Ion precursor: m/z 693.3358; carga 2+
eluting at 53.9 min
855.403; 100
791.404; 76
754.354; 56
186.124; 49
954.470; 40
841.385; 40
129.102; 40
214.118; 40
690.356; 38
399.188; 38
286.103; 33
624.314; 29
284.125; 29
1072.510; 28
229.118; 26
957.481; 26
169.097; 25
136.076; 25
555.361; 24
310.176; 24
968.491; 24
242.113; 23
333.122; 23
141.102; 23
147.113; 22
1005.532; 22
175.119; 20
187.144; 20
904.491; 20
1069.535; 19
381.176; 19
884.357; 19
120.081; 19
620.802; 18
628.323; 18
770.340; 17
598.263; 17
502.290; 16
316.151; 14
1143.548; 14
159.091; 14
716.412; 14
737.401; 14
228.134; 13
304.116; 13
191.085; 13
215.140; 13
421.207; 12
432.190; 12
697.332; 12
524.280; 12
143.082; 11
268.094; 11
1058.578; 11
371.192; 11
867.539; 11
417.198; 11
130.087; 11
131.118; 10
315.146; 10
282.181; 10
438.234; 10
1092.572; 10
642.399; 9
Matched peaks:
- 175.119: y(1)
- 524.280: y(4)
- 770.340: y(6)
- 841.385: y(7)
- 954.470: y(8)
- 333.122: b(3)
- 432.190: b(4)
- 191.085: a(2)
- 136.076: imm(Y)
Assignment: SMNVIAMDVYSR (prob. 0.90)
Share of listed intensity explained: 14%
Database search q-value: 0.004
Order not fixed by the main ion series: S1-N3, M7-D8, V9-S11

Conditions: The biological material was derived from Maribacter sp. MAR_2009_72. Cells pelleted, bead-beating lysis, short SDS-PAGE run, in-gel trypsin digestion, C18 desalting; EASY-nLC 1200 with self-packed C18 column, 85 min gradient, Q Exactive HF data-dependent top 15 acquisition, label-free quantification. Experimental condition: strain: MAR_2009_72 (DSM 29384); material: cells; medium: HaHa_100V with 0.3 g/L casamino acids; treatment: galactose; dose: 2 g/L; time: harvest at OD600 0.25. Enzymatic digestion was performed using trypsin. Precursors were fragmented using HCD; instrument: Q Exactive HF.